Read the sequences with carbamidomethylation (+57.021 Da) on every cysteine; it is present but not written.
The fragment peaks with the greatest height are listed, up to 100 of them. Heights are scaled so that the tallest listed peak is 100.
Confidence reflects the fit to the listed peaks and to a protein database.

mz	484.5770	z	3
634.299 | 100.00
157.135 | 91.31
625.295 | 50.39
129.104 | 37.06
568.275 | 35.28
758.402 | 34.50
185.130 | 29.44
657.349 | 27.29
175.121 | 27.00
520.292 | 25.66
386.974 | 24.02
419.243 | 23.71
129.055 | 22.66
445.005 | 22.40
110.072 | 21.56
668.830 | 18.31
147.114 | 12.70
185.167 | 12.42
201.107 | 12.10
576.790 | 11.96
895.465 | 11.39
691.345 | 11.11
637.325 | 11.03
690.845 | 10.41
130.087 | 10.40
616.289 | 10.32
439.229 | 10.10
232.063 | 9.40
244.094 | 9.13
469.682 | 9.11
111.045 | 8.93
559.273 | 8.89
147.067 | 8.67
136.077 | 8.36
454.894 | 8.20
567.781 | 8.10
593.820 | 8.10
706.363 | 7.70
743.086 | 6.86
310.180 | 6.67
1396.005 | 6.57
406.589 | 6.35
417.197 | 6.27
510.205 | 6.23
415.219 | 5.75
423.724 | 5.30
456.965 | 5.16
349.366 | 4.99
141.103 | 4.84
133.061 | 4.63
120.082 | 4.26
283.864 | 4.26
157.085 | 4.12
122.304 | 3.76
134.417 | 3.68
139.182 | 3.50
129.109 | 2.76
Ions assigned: y1 +R 175.12; y3 +PF 419.24; y4 +T 520.29; y5 +H 657.35; y6 +T 758.40; y7 +H 895.47; y9++ +QE 576.79; y10++ +D 634.30; y11++ +L 690.85; b2 +AL 185.13; y7-H2O++ 439.23; y9-H2O++ 567.78; y9-NH3++ 568.28; y10-H2O++ 625.30; a2 157.14; int(DQ) 244.09; immonium H 110.07; immonium F 120.08; y11++ iso1 691.35
Top hit: ALDQEHTHTPFR (prob. 0.99)
Modified residues: none
Elemental formula: C63H94N20O20
Precursor error: +9.5 ppm
Bond coverage: 9 of 11
Protein: Kinesin-like protein KIF24 (KIF24, Q5T7B8)
Location: 488-499
Protein's organism: Homo sapiens
Stretches of unproven order: Q4-E5, P10-F11

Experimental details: The sample originates from Homo sapiens. Digestion: trypsin. Fragmented by HCD.